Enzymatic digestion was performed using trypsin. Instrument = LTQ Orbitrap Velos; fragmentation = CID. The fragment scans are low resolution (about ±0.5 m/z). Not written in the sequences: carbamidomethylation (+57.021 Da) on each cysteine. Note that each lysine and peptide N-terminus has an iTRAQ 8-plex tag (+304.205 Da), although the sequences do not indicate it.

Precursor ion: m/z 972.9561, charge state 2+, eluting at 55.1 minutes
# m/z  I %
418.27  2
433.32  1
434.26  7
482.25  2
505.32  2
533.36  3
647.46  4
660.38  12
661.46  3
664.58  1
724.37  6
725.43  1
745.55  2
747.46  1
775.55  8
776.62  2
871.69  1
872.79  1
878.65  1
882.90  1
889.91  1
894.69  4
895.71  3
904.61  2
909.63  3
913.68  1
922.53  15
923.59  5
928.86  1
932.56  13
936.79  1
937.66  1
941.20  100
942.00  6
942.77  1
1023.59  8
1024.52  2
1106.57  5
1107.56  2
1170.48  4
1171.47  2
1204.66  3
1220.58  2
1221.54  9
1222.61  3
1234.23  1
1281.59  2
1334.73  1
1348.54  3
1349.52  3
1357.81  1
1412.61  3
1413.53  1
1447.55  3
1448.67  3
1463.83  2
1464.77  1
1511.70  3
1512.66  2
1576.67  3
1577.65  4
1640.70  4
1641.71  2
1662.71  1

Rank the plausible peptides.
EVNQFPSDIECM(ox)R
P(correct): 0.99

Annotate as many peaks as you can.
922.53 = b5 | 1221.54 = b8 | 775.55 = b4 | 1023.59 = y8 | 434.26 = b1 | 724.37 = y5 | 923.59 = b5 iso1 | 1106.57 = b7 | 647.46 = b3 | 1170.48 = y9 | 533.36 = b2 | 1222.61 = b8 iso1 | 1204.66 = b8-NH3 | 1511.70 = y12 | 1412.61 = y11 | 1463.83 = b10 | 1024.52 = y8 iso1 | 776.62 = b4 iso1 | 1171.47 = y9 iso1 | 1107.56 = b7 iso1 | 482.25 = y3 | 1512.66 = y12 iso1 | 1464.77 = b10 iso1 | 725.43 = y5 iso1 | 1413.53 = y11 iso1 | 1334.73 = b9